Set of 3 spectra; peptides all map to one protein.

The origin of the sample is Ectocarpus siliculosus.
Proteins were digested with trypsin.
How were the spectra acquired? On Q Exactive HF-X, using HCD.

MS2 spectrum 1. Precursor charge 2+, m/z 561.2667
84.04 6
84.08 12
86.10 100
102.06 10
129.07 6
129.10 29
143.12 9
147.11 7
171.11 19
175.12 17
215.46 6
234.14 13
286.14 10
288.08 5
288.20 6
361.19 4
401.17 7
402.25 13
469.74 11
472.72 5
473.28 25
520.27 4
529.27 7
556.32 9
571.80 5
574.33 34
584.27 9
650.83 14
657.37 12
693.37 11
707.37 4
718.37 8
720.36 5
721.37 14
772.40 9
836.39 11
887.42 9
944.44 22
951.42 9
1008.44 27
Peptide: LGDDM[Oxidation]TANLR (very strong, 99%)
Annotation: 86.10 (Imm-L/I), 143.12 (a2), 171.11 (b2), 175.12 (y1), 286.14 (b3), 288.08 (GDD internal), 288.20 (y2), 361.19 (y6^2+), 401.17 (b4), 402.25 (y3), 473.28 (y4), 529.27 (parent-CH4SO^2+), 556.32 (y5-H2O), 574.33 (y5), 657.37 (y6-CH4SO), 721.37 (y6), 772.40 (y7-CH4SO), 836.39 (y7), 887.42 (y8-CH4SO), 944.44 (y9-CH4SO), 951.42 (y8), 1008.44 (y9)

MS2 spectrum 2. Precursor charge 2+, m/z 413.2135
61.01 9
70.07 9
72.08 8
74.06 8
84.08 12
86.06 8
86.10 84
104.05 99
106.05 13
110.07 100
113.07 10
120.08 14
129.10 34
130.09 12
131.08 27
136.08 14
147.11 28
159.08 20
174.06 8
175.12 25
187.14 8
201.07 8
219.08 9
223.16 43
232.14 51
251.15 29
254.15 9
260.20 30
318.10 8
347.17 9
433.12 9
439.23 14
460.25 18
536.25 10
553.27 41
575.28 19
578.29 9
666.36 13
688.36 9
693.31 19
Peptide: HLDLN[Deamidated]GR (very strong, 99%)
Annotation: 86.10 (Imm-L/I), 110.07 (Imm-H), 175.12 (y1), 223.16 (a2), 232.14 (y2), 251.15 (b2), 347.17 (y3), 460.25 (y4), 575.28 (y5), 688.36 (y6)

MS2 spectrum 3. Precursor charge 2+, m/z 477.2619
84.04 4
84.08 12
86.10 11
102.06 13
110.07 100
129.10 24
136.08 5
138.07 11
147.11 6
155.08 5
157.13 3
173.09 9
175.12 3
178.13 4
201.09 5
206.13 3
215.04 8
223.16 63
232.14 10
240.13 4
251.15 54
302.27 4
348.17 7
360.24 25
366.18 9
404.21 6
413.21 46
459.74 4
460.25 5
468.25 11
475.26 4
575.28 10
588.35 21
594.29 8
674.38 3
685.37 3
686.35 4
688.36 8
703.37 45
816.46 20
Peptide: HLDLN[Deamidated]GRK (very strong, 99%)
Annotation: 84.08 (Imm-K-NH3), 86.10 (Imm-L/I), 110.07 (Imm-H), 129.10 (y1-H2O), 147.11 (y1), 223.16 (a2), 240.13 (b4^2+), 251.15 (b2), 348.17 (b3-H2O), 360.24 (y3), 366.18 (b3), 404.21 (b7^2+), 468.25 (parent-H2O^2+), 475.26 (y4), 588.35 (y5), 594.29 (b5), 685.37 (y6-H2O), 686.35 (y6-NH3), 703.37 (y6), 816.46 (y7)

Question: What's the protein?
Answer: Adhesin domain-containing protein (Esi_0024_0144, D8LJ91).

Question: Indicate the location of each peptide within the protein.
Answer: LGDDMTANLR (112-121), HLDLNGR (163-169), HLDLNGRK (163-170).

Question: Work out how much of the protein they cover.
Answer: 18 of 292 amino acid residues (6%).